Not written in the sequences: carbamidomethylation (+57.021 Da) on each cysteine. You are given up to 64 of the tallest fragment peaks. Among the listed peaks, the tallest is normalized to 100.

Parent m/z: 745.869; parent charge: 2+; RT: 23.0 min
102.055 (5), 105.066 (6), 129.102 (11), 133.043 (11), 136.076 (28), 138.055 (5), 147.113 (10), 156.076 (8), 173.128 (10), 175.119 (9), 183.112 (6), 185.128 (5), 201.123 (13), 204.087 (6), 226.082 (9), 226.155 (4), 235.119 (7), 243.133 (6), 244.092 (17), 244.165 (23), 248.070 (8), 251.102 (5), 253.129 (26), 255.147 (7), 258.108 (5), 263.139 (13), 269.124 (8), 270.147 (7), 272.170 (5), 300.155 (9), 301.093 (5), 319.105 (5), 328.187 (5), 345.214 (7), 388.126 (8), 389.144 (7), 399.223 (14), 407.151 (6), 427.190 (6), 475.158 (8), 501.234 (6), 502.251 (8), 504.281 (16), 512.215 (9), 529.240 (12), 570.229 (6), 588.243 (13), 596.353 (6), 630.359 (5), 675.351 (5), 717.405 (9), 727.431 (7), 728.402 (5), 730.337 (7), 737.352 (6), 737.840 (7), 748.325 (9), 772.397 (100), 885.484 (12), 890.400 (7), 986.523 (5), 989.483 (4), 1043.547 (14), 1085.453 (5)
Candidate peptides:
#1 ISSCGTIPGNPYPK [99%]
Mods: only the fixed ones
Chemical formula: C65H103N17O21S
Bonds covered: 9 of 13
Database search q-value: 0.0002
Protein match: Proline and serine-rich protein 1 (PROSER1, Q86XN7)
Position in protein: 136-149
Organism: Homo sapiens
Neutral mass: 1489.723 Da
Residues whose order the peaks leave open: I1-S2, S3-C4, G9-N10, P11-Y12
Matched peaks: 772.397 is y7 | 136.076 is immonium Y | 244.165 is y2 | 504.281 is y4 | 1043.547 is y10 | 588.243 is b6-H2O | 201.123 is b2 | 885.484 is y8 | 529.240 is internal PGNPY | 129.102 is y1-H2O | 133.043 is immonium C(cam) | 147.113 is y1 | 173.128 is a2 | 269.124 is internal PGN | 248.070 is internal SC | 270.147 is b3-H2O | 737.352 is p-NH3++ | 183.112 is b2-H2O | 986.523 is y9 | 675.351 is y6 | 301.093 is internal CGT-H2O | 319.105 is internal CGT | 226.155 is y2-H2O

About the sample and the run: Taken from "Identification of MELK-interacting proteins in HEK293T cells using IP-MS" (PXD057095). Source organism: Homo sapiens. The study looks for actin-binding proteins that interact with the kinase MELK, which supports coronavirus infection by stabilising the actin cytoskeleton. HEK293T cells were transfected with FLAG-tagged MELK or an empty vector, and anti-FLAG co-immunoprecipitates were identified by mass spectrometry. Sample conditions: strain: HEK293T; material: cell lysate; extract: anti-FLAG immunoprecipitate, 3×FLAG peptide eluate; time: 48 h after transfection. Proteins were digested with trypsin. Instrument and fragmentation method: Q Exactive HF, HCD.